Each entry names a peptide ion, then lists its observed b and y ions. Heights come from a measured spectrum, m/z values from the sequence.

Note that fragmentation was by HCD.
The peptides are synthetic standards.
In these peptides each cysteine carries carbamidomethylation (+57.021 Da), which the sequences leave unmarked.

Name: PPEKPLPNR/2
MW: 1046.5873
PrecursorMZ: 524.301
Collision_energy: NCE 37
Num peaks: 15
175.119 10 y_1
195.113 5 b_2
324.155 6 b_3
362.727 11 y_6 2+
386.215 10 y_3
427.248 2 y_7 2+
452.250 9 b_4
475.775 31 y_8 2+
499.299 3 y_4
596.352 100 y_5
662.387 1 b_6
724.446 24 y_6
853.489 17 y_7
873.483 1 b_8
950.542 32 y_8

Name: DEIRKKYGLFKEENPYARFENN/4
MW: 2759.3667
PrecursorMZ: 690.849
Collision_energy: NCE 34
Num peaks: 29
133.061 100 y_1
245.077 40 b_2
247.104 17 y_2
385.730 23 b_6 2+
467.261 22 b_7 2+
495.772 7 b_8 2+
503.280 8 b_12 3+
505.738 30 y_8 2+
514.262 11 b_4
546.295 17 b_13 3+
552.314 23 b_9 2+
584.309 25 b_14 3+
616.660 25 b_15 3+
625.848 51 b_10 2+
642.357 19 b_5
679.316 18 y_5
689.896 30 b_11 2+
746.727 11 b_18 3+
750.353 73 y_6
754.417 30 b_12 2+
770.452 15 b_6
818.938 77 b_13 2+
838.764 13 b_20 3+
839.440 15 y_20 3+
875.960 58 b_14 2+
876.778 7 b_21 3+
913.416 32 y_7
1010.469 35 y_8
1103.621 7 b_9

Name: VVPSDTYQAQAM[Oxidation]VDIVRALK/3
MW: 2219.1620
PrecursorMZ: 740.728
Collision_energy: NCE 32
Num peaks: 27
147.113 52 y_1
199.144 61 b_2
260.197 18 y_2
350.247 9 y_6 2+
407.761 9 y_7 2+
457.295 8 y_8 2+
487.335 24 y_4
498.256 8 b_5
530.813 9 y_9 2+
566.331 16 y_10 2+
586.404 32 y_5
630.361 17 y_11 2+
665.879 38 y_12 2+
699.488 57 y_6
729.909 18 y_13 2+
811.440 32 y_14 2+
814.515 100 y_7
861.964 27 y_15 2+
913.583 65 y_8
919.477 42 y_16 2+
962.993 61 y_17 2+
1011.520 94 y_18 2+
1060.618 33 y_9
1131.655 35 y_10
1259.714 25 y_11
1330.751 26 y_12
1458.810 16 y_13

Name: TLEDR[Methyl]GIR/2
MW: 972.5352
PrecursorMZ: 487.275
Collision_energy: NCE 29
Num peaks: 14
175.119 33 y_1
215.139 19 b_2
258.174 100 y_4 2+
288.203 1 y_2
315.688 48 y_5 2+
344.182 2 b_3
345.224 10 y_3
380.209 5 y_6 2+
436.751 5 y_7 2+
515.341 3 y_4
629.325 4 b_5
686.347 6 b_6
759.411 1 y_6
799.431 20 b_7

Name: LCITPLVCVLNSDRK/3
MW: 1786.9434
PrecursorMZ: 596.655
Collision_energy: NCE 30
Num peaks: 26
147.113 1 y_1
274.122 49 b_2
303.214 9 y_2
366.704 2 y_6 2+
387.206 5 b_3
418.241 2 y_3
488.254 5 b_4
496.253 4 y_8 2+
505.273 5 y_4
545.787 6 y_9 2+
585.307 3 b_5
602.329 5 y_10 2+
619.316 14 y_5
650.856 100 y_11 2+
698.391 4 b_6
701.380 54 y_12 2+
732.400 17 y_6
757.922 29 y_13 2+
797.459 2 b_7
831.468 10 y_7
837.937 13 y_14 2+
957.490 1 b_8
991.499 22 y_8
1090.567 10 y_9
1203.651 2 y_10
1300.704 10 y_11

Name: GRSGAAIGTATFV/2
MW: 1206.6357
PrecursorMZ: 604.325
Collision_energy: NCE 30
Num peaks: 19
118.086 9 y_1
214.130 3 b_2
265.155 93 y_2
307.174 3 b_7 2+
366.202 10 y_3
386.209 17 b_9 2+
421.728 7 b_10 2+
429.220 5 b_5
437.239 4 y_4
472.251 24 b_11 2+
500.258 23 b_6
545.786 4 b_12 2+
595.309 12 y_6
613.342 60 b_7
670.363 25 b_8
771.411 29 b_9
842.448 62 b_10
943.496 100 b_11
1090.564 14 b_12

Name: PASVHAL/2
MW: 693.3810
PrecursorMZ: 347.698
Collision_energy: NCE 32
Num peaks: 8
132.102 10 y_1
169.097 38 b_2
246.632 100 b_5 2+
256.129 42 b_3
282.150 20 b_6 2+
355.198 46 b_4
492.257 38 b_5
563.294 4 b_6

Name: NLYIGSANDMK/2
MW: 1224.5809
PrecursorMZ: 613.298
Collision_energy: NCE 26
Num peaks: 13
147.113 5 y_1
228.134 50 b_2
278.153 6 y_2
391.198 78 b_3
393.180 1 y_3
499.734 5 y_9 2+
504.282 8 b_4
507.223 4 y_4
578.260 5 y_5
665.292 12 y_6
722.314 100 y_7
835.398 82 y_8
998.461 98 y_9

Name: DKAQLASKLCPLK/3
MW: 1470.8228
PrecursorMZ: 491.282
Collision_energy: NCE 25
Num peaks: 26
147.113 16 y_1
244.129 12 b_2
260.197 2 y_2
278.658 2 b_5 2+
314.177 3 b_6 2+
315.166 4 b_3
357.250 7 y_3
379.733 3 y_6 2+
423.249 5 y_7 2+
443.225 5 b_4
458.768 6 y_8 2+
515.310 9 y_9 2+
517.280 7 y_4
556.309 10 b_5
558.298 7 b_10 2+
579.339 12 y_10 2+
606.824 6 b_11 2+
614.858 100 y_11 2+
627.346 6 b_6
630.364 11 y_5
663.366 15 b_12 2+
714.378 4 b_7
758.459 2 y_6
845.491 9 y_7
916.528 3 y_8
1029.613 3 y_9